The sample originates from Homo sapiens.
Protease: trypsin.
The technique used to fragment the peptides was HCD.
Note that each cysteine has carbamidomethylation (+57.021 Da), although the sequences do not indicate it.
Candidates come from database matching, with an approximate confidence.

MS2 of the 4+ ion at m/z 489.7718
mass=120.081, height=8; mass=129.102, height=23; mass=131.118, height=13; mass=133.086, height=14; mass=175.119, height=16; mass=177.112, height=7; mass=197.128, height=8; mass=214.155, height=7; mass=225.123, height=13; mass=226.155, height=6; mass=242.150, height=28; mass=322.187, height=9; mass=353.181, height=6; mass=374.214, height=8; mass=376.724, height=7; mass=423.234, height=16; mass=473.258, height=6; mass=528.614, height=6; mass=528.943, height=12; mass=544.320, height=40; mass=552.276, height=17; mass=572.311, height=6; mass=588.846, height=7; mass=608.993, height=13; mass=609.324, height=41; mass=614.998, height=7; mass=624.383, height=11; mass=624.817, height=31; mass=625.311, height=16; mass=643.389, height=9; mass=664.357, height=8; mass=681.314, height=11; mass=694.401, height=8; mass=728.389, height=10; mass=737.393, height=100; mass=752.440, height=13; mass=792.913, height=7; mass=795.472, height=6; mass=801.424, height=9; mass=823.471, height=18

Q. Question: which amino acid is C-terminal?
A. R = arginine.

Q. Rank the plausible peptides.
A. LQLQPKPRSGAVEETFR - 99%

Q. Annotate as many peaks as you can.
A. 120.081 F immonium, 175.119 y1, 214.155 a2, 225.123 b2-NH3, 226.155 internal PK, 242.150 b2, 322.187 y2, 423.234 y3, 544.320 b10-H2O 2+, 552.276 y4, 572.311 y15 3+, 588.846 b11 2+, 614.998 y16 3+, 624.817 y11 2+, 681.314 y5, 728.389 y13-H2O 2+, 737.393 y13 2+, 792.913 y14-NH3 2+, 801.424 y14 2+